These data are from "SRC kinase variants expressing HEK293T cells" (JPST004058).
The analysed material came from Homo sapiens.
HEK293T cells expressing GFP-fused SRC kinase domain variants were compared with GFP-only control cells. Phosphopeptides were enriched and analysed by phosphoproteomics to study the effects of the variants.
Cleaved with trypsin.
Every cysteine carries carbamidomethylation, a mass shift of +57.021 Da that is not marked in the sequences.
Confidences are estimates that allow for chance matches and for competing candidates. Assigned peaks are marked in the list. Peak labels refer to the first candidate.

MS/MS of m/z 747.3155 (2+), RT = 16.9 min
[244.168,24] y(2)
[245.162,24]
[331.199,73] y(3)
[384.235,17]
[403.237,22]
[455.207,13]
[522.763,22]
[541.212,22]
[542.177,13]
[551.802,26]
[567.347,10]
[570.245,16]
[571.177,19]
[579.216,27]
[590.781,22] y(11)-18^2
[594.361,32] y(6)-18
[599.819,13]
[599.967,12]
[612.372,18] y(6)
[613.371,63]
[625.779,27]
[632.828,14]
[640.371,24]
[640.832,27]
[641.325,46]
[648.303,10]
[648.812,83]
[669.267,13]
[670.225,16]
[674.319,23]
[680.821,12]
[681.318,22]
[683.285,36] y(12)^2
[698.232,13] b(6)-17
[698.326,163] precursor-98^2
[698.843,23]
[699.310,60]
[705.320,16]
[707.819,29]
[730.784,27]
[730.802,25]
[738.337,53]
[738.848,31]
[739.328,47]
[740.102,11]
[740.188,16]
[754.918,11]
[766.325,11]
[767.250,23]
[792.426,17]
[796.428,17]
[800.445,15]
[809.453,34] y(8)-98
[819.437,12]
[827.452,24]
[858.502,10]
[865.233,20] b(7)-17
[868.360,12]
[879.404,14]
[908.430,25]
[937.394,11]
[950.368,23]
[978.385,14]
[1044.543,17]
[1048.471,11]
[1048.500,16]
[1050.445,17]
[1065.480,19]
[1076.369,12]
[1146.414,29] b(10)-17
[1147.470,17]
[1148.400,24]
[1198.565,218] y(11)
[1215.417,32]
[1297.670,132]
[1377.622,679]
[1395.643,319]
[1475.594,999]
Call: QS[Phospho]PGHQS[Phospho]PLASPK
Reliability: 99%
Theoretical neutral mass: 1492.6113 Da; Precursor mass error: +3.5 ppm; Cleavages seen: 5 of 12; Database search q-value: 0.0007; Protein match: Zinc finger protein 687 (ZNF687, Q8N1G0); Protein positions: 265-277; Organism: Homo sapiens; Precursor neutral mass: 1492.616 Da; Residues the ladder does not order: P3-S7, P8-A10, P12-K13